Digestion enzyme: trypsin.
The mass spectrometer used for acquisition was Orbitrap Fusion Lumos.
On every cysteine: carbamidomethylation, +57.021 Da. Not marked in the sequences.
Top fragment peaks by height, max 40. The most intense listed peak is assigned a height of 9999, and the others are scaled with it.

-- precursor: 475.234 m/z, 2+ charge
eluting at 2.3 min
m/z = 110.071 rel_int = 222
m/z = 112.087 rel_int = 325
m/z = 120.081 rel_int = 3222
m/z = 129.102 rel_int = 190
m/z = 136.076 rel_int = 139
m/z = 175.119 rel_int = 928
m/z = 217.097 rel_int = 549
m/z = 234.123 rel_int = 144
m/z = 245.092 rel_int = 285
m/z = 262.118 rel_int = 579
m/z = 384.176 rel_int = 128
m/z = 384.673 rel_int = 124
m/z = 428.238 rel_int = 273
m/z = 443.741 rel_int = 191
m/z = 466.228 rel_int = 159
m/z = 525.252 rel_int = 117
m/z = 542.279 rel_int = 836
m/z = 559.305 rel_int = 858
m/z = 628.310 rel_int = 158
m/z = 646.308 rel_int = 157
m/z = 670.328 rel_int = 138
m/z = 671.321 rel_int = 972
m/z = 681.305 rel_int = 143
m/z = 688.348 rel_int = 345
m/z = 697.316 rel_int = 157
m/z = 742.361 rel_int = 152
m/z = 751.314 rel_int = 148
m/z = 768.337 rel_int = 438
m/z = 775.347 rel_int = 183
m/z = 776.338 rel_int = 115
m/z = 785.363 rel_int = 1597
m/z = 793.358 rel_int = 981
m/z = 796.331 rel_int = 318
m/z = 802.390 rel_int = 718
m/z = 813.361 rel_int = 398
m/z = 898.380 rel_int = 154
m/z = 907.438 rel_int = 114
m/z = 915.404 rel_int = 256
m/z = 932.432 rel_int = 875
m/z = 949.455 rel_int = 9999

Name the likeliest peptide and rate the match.
FNENNRR
Assignment confidence: secure

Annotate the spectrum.
Imm-R-NH3 at 112.087; Imm-F at 120.081; y1 at 175.119; a2 at 234.123; b2-NH3 at 245.092; b2 at 262.118; y3-NH3 at 428.238; precursor-H2O++ at 466.228; y4-NH3 at 542.279; y4 at 559.305; y5-NH3 at 671.321; y5 at 688.348; b6 at 775.347; y6-NH3 at 785.363; y6 at 802.390; precursor at 949.455